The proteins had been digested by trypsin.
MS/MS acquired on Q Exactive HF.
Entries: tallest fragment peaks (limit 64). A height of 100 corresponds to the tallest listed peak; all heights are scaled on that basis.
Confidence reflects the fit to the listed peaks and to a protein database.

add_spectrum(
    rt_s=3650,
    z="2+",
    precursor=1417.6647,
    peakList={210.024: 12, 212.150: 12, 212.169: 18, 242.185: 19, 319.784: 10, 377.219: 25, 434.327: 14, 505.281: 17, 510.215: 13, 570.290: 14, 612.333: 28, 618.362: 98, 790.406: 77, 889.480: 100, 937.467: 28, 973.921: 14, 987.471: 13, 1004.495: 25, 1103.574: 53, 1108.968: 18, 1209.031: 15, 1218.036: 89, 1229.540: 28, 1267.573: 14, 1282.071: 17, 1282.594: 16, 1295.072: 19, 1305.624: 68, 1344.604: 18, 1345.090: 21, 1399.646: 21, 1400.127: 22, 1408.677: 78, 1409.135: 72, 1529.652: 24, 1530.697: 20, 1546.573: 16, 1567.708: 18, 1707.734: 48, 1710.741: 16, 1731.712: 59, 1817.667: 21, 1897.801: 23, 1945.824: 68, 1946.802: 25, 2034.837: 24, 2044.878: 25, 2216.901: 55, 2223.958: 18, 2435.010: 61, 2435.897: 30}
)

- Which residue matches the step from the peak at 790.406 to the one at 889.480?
  The residue mass of valine (V) is 99.068, which matches the gap of 99.074.

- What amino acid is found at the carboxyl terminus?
  K, that is, lysine.

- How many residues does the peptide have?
  Residue count: 26.

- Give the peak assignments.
  - 242.19: LK internal
- 377.22: y3
- 505.28: y4
- 612.33: b6
- 618.36: y5
- 790.41: y7
- 889.48: y8
- 937.47: b9
- 987.47: y9-NH3
- 1004.50: y9
- 1103.57: y10
- 1108.97: b21²⁺
- 1209.03: y22-H2O²⁺
- 1218.04: y22²⁺
- 1229.54: b23²⁺
- 1267.57: b12
- 1282.07: y23²⁺
- 1295.07: b24²⁺
- 1305.62: y12
- 1344.60: b25²⁺
- 1408.68: precursor-H2O²⁺
- 1409.14: precursor-NH3²⁺
- 1529.65: b14
- 1567.71: y14
- 1731.71: b16
- 1897.80: y17
- 1945.82: b18
- 2044.88: b19
- 2216.90: b21
- 2435.01: y22

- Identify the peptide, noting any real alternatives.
  GTLKPDSTHSNEFDSDVDVGDLQMVK
P(correct): 99%

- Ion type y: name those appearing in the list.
  y3, y4, y5, y7, y8, y9, y10, y12, y14, y17, y22 and y23.

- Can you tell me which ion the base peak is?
  The identity of the m/z 889.480 peak is y8: the last 8 residues (VGDLQMVK), charge 1+.